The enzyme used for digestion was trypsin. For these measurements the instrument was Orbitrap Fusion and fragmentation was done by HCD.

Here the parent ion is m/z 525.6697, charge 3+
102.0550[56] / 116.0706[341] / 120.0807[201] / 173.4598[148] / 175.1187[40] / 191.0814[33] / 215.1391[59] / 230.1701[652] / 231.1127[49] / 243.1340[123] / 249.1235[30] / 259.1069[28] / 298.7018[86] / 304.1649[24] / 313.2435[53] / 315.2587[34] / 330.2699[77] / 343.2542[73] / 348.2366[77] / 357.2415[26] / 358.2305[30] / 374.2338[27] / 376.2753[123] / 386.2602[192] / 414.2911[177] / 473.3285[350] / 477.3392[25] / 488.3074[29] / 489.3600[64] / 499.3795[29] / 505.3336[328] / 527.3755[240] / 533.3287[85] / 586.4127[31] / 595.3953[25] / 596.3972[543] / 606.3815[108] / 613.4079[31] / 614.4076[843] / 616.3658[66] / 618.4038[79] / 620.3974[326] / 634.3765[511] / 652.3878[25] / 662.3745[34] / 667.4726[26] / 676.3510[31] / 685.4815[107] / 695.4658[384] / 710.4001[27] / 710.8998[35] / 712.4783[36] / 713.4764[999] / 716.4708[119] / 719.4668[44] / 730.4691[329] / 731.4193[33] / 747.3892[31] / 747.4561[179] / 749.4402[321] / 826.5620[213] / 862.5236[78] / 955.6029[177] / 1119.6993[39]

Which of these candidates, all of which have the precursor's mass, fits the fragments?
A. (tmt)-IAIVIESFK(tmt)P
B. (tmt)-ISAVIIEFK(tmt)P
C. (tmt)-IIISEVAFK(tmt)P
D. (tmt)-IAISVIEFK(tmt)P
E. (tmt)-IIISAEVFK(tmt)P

Candidate D. Matches (b and y ions) = 8 for A, 11 for B, 6 for C, 13 for D and 7 for E.

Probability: 99%
Fragment ions: 102.06 is imm. E, 116.07 is y1+, 120.08 is imm. F, 215.14 is internal IE-CO, 230.17 is cleaved tag, 243.13 is internal IE, 315.26 is a1+, 343.25 is b1+, 414.29 is b2+, 473.33 is y2+, 477.34 is internal FK(tmt)-CO, 499.38 is a3+, 505.33 is internal FK(tmt), 527.38 is b3+, 586.41 is a4+, 596.40 is b4-H2O+, 614.41 is b4+, 616.37 is internal EFK(tmt)-H2O, 620.40 is y3+, 634.38 is internal EFK(tmt), 685.48 is a5+, 695.47 is b5-H2O+, 713.48 is b5+, 730.47 is b9++, 747.46 is internal IEFK(tmt), 749.44 is y4+, 826.56 is b6+, 862.52 is y5+, 955.60 is b7+